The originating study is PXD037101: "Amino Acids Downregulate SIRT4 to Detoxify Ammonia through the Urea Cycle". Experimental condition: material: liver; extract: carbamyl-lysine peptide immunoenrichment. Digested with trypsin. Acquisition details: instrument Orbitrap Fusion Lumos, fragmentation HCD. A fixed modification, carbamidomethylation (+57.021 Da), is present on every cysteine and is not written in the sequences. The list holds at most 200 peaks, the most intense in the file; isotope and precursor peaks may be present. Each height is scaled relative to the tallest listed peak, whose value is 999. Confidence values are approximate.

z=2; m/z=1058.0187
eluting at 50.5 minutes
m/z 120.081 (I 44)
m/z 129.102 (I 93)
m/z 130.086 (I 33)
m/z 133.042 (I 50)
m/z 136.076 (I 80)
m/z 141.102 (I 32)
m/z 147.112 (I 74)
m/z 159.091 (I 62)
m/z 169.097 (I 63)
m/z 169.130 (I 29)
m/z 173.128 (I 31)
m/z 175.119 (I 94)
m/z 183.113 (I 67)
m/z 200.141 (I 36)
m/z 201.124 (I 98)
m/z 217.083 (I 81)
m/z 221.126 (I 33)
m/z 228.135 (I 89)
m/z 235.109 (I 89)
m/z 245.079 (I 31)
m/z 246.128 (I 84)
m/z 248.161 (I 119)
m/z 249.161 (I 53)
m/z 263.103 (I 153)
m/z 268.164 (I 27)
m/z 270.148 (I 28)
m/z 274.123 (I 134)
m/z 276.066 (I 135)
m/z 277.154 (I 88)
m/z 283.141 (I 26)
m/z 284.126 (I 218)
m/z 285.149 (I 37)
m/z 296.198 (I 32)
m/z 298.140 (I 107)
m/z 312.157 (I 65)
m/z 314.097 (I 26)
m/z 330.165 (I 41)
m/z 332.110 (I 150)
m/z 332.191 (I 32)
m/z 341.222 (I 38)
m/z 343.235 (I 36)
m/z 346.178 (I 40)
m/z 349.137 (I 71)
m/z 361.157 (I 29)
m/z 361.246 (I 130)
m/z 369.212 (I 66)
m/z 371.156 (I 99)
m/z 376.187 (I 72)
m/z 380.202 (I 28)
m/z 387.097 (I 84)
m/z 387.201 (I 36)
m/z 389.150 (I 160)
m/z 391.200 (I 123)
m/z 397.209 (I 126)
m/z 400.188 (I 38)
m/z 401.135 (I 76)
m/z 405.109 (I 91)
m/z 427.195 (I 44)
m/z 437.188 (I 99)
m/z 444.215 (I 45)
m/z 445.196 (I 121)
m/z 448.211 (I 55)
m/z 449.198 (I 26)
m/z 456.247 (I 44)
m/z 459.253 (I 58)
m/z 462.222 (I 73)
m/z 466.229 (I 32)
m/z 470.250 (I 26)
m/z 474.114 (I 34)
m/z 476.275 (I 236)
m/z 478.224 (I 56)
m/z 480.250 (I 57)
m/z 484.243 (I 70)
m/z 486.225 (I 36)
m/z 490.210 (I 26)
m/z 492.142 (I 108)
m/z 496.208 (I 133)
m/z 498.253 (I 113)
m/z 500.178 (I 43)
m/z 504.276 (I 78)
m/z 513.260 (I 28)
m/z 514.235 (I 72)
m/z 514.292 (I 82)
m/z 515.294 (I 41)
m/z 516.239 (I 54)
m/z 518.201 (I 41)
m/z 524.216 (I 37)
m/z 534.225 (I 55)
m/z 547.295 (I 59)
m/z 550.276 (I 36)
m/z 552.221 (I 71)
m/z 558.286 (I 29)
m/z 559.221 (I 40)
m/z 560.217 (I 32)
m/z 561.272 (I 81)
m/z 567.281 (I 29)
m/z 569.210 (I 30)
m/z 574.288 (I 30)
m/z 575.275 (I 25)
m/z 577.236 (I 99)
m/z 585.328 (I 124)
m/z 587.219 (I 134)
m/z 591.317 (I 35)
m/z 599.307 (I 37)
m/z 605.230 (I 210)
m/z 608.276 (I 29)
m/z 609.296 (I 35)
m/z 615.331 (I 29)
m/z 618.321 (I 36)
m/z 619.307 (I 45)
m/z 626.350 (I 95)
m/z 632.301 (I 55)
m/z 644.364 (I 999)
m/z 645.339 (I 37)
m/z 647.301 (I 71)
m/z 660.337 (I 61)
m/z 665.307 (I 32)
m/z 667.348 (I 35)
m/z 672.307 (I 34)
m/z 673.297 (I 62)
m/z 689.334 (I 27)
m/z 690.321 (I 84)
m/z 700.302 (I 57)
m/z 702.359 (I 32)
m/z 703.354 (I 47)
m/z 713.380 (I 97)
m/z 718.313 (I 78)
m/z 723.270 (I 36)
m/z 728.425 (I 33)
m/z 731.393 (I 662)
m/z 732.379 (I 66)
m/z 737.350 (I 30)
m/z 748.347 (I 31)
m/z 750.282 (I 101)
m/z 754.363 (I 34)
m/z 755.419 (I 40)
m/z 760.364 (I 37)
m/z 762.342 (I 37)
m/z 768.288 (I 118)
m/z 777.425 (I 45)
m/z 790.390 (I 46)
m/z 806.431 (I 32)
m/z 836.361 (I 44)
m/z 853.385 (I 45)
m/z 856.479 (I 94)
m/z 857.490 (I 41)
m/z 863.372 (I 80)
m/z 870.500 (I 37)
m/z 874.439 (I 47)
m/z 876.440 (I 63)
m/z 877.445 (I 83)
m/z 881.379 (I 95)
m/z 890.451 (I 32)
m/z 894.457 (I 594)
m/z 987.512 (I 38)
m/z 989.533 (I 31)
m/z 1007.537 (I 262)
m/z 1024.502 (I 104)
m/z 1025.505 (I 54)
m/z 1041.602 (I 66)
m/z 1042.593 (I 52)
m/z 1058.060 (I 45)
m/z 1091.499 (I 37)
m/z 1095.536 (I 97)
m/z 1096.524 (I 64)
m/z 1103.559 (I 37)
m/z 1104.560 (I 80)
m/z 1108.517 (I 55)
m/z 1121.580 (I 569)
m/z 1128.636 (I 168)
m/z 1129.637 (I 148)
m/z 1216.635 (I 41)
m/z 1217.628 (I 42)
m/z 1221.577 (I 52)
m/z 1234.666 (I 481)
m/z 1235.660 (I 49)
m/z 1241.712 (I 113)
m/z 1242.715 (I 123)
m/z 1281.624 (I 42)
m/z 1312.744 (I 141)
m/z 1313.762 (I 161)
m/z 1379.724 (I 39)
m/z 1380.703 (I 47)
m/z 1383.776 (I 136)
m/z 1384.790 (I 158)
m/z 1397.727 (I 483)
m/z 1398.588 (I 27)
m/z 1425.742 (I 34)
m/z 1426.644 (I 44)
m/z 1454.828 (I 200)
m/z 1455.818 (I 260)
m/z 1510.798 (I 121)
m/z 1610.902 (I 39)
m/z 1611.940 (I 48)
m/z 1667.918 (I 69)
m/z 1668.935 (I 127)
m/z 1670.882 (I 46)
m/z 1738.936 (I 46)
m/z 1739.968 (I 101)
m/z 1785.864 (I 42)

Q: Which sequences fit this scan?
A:
1. ISEDCLYLNIYSPADLTK [firm]

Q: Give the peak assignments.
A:
* 644.364 = y(6)
* 731.393 = y(7)
* 894.457 = y(8)
* 1121.580 = y(10)
* 1397.727 = y(12)
* 1234.666 = y(11)
* 1007.537 = y(9)
* 476.275 = y(4)
* 284.126 = PAD internal
* 605.230 = b(5)
* 389.150 = DCL internal
* 332.110 = SED internal
* 276.066 = DC internal
* 274.123 = CL internal
* 587.219 = b(5)-H2O
* 361.246 = y(3)
* 397.209 = PADL internal
* 391.200 = YLN internal
* 1510.798 = y(13)
* 445.196 = b(4)
* 248.161 = y(2)
* 492.142 = SEDC internal
* 437.188 = CLY internal
* 371.156 = SPAD internal
* 201.124 = b(2)
* 713.380 = y(7)-H2O
* 626.350 = y(6)-H2O
* 881.379 = b(7)
* 129.102 = y(1)-H2O
* 405.109 = EDC internal
* 228.135 = LN internal
* 277.154 = LY internal
* 387.097 = EDC-H2O internal
* 246.128 = CL-CO internal
* 877.445 = y(8)-NH3
* 217.083 = SE internal
* 863.372 = b(7)-H2O
* 1104.560 = y(10)-NH3
* 136.076 = Y immonium
* 504.276 = y(9) 2+
* 718.313 = b(6)
* 147.112 = y(1)
* 183.113 = b(2)-H2O
* 312.157 = b(3)-H2O
* 876.440 = y(8)-H2O
* 169.097 = PA internal
* 459.253 = y(4)-NH3
* 700.302 = b(6)-H2O
* 1108.517 = b(9)
* 249.161 = LY-CO internal
* 1221.577 = b(10)
* 133.042 = C(cam) immonium
* 1235.660 = y(11) iso1
* 1380.703 = y(12)-NH3
* 1670.882 = y(14)
* 853.385 = a(7)
* 1785.864 = y(15)
* 1217.628 = y(11)-NH3
* 330.165 = b(3)
* 1379.724 = y(12)-H2O
* 341.222 = LNI internal
* 1103.559 = y(10)-H2O
* 200.141 = LN-CO internal
* 343.235 = y(3)-H2O
* 130.086 = y(1)-NH3
* 141.102 = PA-CO internal
* 989.533 = y(9)-H2O
* 245.079 = ED internal
* 173.128 = a(2)
* 314.097 = SED-H2O internal

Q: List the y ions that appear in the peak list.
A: y1, y2, y3, y4, y6, y7, y8, y9, y10, y11, y12, y13, y14 and y15.

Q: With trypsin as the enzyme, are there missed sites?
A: None were missed.